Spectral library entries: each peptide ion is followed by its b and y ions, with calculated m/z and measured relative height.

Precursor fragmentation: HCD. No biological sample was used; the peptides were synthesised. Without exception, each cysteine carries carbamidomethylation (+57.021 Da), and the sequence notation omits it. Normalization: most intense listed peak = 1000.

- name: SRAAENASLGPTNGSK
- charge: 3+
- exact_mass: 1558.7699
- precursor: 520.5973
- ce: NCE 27
mz, abundance, assignment
147.113, 62, y1
234.145, 17, y2
291.166, 18, y3
302.158, 170, y6++
315.154, 41, b6++
330.669, 124, y7++
350.672, 132, b7++
386.215, 39, b4
387.211, 55, y8++
394.188, 91, b8++
405.209, 31, y4
430.727, 27, y9++
479.241, 31, b10++
506.257, 59, y5
515.257, 177, b5
603.310, 484, y6
629.300, 165, b6
660.331, 1000, y7
700.337, 246, b7
773.415, 306, y8
787.369, 355, b8
860.447, 180, y9
900.453, 72, b9
957.475, 51, b10
$$$$

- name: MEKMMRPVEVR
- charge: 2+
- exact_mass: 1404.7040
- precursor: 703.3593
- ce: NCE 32
mz, abundance, assignment
175.119, 455, y1
261.090, 61, b2
274.187, 1000, y2
389.185, 33, b3
443.750, 22, y7++
509.270, 44, y8++
520.226, 82, b4
566.769, 42, b9++
573.318, 495, y9++
599.351, 226, y5
616.303, 25, b10++
637.839, 32, y10++
651.266, 45, b5
807.367, 101, b6
1003.489, 27, b8
1017.533, 29, y8
1132.531, 696, b9
1231.600, 77, b10
$$$$

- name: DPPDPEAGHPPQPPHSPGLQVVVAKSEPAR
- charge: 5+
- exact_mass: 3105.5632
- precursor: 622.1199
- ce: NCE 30
mz, abundance, assignment
175.119, 149, y1
213.087, 1000, b2
310.140, 142, b3
343.209, 330, y3
344.193, 127, y6++
379.711, 133, y7++
425.167, 68, b4
429.246, 174, y8++
472.251, 124, y4
478.780, 139, y9++
484.284, 100, y14+++
528.314, 39, y10++
558.981, 23, y16+++
559.283, 865, y5
591.332, 36, y17+++
592.343, 52, y11++
623.683, 326, y18+++
648.885, 22, y12++
677.396, 45, y13++
687.378, 545, y6
698.720, 55, y20+++
725.922, 532, y14++
731.071, 770, y21+++
758.416, 746, y7
769.438, 189, y15++
776.757, 45, y22+++
795.764, 31, y23+++
807.405, 38, b24+++
819.443, 117, y24+++
837.968, 71, y16++
857.484, 622, y8
862.458, 43, y25+++
886.494, 93, y17++
894.809, 232, y26+++
933.151, 42, y27+++
935.021, 264, y18++
956.552, 321, y9
962.453, 35, b19++
999.050, 37, y19++
1026.482, 88, b20++
1047.576, 26, y20++
1055.621, 119, y10
1096.103, 197, y21++
1183.679, 49, y11
1353.785, 23, y13
1450.838, 81, y14
$$$$

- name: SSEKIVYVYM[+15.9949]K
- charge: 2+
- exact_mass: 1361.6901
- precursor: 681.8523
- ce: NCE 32
mz, abundance, assignment
147.113, 504, y1
175.071, 228, b2
294.148, 898, y2
304.114, 179, b3
404.216, 42, b7++
432.209, 432, b4
453.750, 68, b8++
457.212, 896, y3
530.299, 181, y8++
535.282, 87, b9++
545.293, 1000, b5
556.280, 444, y4
594.820, 59, y9++
638.336, 119, y10++
644.361, 592, b6
719.343, 767, y5
807.425, 543, b7
818.412, 913, y6
906.493, 704, b8
931.496, 647, y7
1059.591, 187, y8
1069.556, 312, b9
$$$$